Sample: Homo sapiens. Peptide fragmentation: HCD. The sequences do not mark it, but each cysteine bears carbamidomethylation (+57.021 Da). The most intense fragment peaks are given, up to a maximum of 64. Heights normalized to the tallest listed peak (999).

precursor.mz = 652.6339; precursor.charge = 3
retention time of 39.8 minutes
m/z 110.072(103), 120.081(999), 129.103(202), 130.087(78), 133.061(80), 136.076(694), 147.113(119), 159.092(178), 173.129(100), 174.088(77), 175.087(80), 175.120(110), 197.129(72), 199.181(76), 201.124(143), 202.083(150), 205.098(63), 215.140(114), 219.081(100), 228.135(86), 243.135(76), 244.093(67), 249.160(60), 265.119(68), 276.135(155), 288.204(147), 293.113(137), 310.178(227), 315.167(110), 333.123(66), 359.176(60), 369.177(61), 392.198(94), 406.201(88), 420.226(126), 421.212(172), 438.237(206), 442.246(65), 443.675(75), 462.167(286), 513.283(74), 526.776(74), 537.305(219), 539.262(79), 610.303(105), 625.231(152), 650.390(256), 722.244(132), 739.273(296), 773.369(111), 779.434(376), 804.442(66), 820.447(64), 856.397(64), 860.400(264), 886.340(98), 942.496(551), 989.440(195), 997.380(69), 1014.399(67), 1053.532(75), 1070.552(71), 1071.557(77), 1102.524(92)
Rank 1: M[+15.9949]ANEYNFQYELVQYK
Posterior probability: 99%
Could also be: none close
Mods: oxidation on M1
Elemental formula: C89H126N20O28S
Monoisotopic mass: 1954.8771 Da
Intensity explained: 71%
Bond coverage: 13 of 14
Protein match: UDP-glucose:glycoprotein glucosyltransferase 1 (UGGT1, Q9NYU2)
Protein positions: 1306-1320
Species: Homo sapiens
Neutral mass: 1954.880 Da
Order not fixed by the main ion series: M1-A2
Assigned peaks: 120.081 imm. F, 136.076 imm. Y, 942.496 y7, 779.434 y6, 739.273 b6, 462.167 b4, 860.400 y13-H2O++, 650.390 y5, 310.178 y2, 537.305 y4, 438.237 y3, 129.103 y1-H2O, 421.212 y3-NH3, 276.135 internal FQ, 625.231 b5, 293.113 internal EY, 722.244 b6-NH3, 420.226 y3-H2O, 147.113 y1, 215.140 internal EL-CO, 219.081 b2, 886.340 b7, 406.201 internal YEL, 228.135 internal VQ, 130.087 y1-NH3, 1071.557 y8 isotope, 243.135 internal EL, 1053.532 y8-NH3, 526.776 y8-H2O++, 1070.552 y8, 997.380 b8-NH3, 265.119 internal EY-CO, 244.093 internal NE, 1014.399 b8, 333.123 b3